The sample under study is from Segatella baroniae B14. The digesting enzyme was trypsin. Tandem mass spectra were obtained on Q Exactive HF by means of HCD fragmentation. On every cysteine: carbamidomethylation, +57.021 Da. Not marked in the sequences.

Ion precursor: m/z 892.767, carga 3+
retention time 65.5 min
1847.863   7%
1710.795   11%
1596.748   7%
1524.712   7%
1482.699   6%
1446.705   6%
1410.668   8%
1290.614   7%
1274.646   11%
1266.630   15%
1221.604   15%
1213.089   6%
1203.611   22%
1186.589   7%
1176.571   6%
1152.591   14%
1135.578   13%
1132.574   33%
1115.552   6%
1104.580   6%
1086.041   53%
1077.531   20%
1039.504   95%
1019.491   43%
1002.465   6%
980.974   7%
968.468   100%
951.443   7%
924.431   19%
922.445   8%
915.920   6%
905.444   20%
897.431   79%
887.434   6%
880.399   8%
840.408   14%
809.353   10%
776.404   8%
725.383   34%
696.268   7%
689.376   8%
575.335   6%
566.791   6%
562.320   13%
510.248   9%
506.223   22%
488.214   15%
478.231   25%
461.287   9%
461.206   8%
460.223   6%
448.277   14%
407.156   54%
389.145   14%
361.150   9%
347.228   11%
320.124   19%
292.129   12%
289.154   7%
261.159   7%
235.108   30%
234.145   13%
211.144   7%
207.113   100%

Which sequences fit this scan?
SFGDVPIIHNNSENLAAGDYNTLSK
Certainty: very strong
Other possibilities: none

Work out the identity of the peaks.
207.113 a(2), 211.144 int PI, 234.145 y(2), 235.108 b(2), 292.129 b(3), 320.124 int FGD, 347.228 y(3), 389.145 b(4)-H2O, 407.156 b(4), 448.277 y(4), 461.287 int PIIH, 478.231 a(5), 488.214 b(5)-H2O, 506.223 b(5), 562.320 y(5), 689.376 int PIIHNN, 725.383 y(6), 840.408 y(7), 880.399 y(8)-NH3, 897.431 y(8), 915.920 y(17)-NH3++, 924.431 y(17)++, 951.443 y(9)-NH3, 968.468 y(9), 980.974 y(18)++, 1039.504 y(10), 1077.531 y(20)-NH3++, 1086.041 y(20)++, 1135.578 y(21)++, 1152.591 y(11), 1176.571 b(11)-H2O, 1221.604 y(23)++, 1266.630 y(12), 1410.668 b(13), 1482.699 y(14), 1524.712 b(14), 1596.748 y(15), 1710.795 y(16), 1847.863 y(17)

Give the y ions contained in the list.
y2, y3, y4, y5, y6, y7, y8, y9, y10, y11, y12, y14, y15, y16, y17, y18, y20, y21 and y23.

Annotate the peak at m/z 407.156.
Ion: b(4). m/z: 407.156. Corresponds to the first 4 residues (SFGD), charge 1+.

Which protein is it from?
Putative lipoprotein (PBR_0364, D8DY15), residues 147 to 171.